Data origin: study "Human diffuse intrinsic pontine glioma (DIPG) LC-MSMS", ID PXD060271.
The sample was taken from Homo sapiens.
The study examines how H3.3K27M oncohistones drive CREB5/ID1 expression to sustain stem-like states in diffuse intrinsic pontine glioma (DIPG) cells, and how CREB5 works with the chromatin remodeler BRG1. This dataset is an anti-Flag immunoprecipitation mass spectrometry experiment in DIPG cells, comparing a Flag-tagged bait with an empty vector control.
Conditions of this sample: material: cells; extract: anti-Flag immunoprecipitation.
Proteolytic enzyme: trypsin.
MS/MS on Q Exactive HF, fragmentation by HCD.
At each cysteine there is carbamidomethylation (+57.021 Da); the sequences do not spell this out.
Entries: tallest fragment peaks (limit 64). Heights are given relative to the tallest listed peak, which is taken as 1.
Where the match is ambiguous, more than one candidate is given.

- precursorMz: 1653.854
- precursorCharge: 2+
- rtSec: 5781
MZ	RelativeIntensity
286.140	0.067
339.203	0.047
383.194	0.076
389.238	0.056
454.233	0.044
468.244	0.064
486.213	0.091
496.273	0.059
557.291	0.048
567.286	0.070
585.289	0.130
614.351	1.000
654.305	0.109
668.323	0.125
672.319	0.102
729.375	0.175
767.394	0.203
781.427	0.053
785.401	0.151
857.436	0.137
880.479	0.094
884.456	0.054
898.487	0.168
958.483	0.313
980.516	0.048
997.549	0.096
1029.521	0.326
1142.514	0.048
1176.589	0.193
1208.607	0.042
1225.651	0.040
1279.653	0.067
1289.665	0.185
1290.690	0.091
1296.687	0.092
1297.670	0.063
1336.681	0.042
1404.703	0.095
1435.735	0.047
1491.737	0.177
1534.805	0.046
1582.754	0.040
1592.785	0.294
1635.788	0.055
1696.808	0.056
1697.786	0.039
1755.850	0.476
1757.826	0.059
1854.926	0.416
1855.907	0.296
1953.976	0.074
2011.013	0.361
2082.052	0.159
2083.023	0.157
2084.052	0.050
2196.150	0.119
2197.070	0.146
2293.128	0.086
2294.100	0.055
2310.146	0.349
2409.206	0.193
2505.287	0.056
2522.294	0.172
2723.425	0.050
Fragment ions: 389.238 -> y(3) +IEK | 614.351 -> y(5) +PQ | 729.375 -> y(6) +D | 857.436 -> y(7) +Q | 958.483 -> y(8) +T | 1029.521 -> y(9) +A | 1176.589 -> y(10) +F | 1289.665 -> y(11) +L | 1404.703 -> y(12) +D | 1491.737 -> y(13) +S | 1592.785 -> y(14) +T | 1755.850 -> y(15) +Y | 1854.926 -> y(16) +V | 1953.976 -> y(17) +V | 2011.013 -> y(18) +G | 2082.052 -> y(19) +A | 2310.146 -> y(21) +NN | 2409.206 -> y(22) +V | 2522.294 -> y(23) +L | 486.213 -> b(5) | 585.289 -> b(6) +V | 672.319 -> b(7) +S | 785.401 -> b(8) +I | 898.487 -> b(9) +L | 997.549 -> b(10) +V | 1225.651 -> b(12) +NN | 1296.687 -> b(13) +A | 2293.128 -> y(21)-NH3 | 2505.287 -> y(23)-NH3 | 567.286 -> b(6)-H2O | 654.305 -> b(7)-H2O | 767.394 -> b(8)-H2O | 880.479 -> b(9)-H2O | 1208.607 -> b(12)-NH3 | 1279.653 -> b(13)-NH3 | 1336.681 -> b(14)-NH3 | 1435.735 -> b(15)-NH3 | 1534.805 -> b(16)-NH3 | 557.291 -> a(6) | 286.140 -> int. IGD | 339.203 -> int. PQI | 454.233 -> int. DPQI | 468.244 -> int. PQIE
Possible identities:
  AEIGDVSILVNNAGVVYTSDLFATQDPQIEK	very strong, 99%
Formula: C146H232N36O51
Backbone bonds with an ion: 22 of 30
Taxon: Homo sapiens
Neutral mass: 3305.693 Da
Residues whose order the peaks leave open: A1-D5, P27-Q28, I29-K31